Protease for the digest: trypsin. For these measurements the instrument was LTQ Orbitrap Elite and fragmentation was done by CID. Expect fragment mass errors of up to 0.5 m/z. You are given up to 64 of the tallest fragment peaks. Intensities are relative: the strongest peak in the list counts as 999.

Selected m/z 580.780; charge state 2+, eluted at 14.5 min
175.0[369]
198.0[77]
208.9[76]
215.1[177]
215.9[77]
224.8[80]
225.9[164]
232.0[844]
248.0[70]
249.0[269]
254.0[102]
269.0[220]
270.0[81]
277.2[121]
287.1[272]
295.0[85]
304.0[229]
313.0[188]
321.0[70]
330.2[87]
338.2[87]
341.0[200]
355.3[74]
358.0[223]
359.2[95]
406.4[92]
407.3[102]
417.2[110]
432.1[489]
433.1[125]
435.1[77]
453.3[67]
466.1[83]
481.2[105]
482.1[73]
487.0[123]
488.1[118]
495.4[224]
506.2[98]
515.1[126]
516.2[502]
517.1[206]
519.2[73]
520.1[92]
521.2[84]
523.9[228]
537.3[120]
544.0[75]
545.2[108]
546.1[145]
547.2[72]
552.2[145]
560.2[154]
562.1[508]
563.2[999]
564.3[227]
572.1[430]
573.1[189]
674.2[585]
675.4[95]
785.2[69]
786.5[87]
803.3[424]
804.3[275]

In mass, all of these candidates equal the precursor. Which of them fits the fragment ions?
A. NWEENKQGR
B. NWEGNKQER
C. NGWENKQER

Candidate C. Matches among the b and y ions: 4 for A, 8 for B and 11 for C.

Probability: 99%
Explained peaks: y5 = 674.2, y3 = 432.1, prec-18^2+ = 572.1, y6 = 803.3, y1 = 175.0, y6 isotope = 804.3, y2 = 304.0, b3 = 358.0, b3-17 = 341.0, y4 = 560.2, y3 isotope = 433.1, b4 = 487.0, y6-18 = 785.2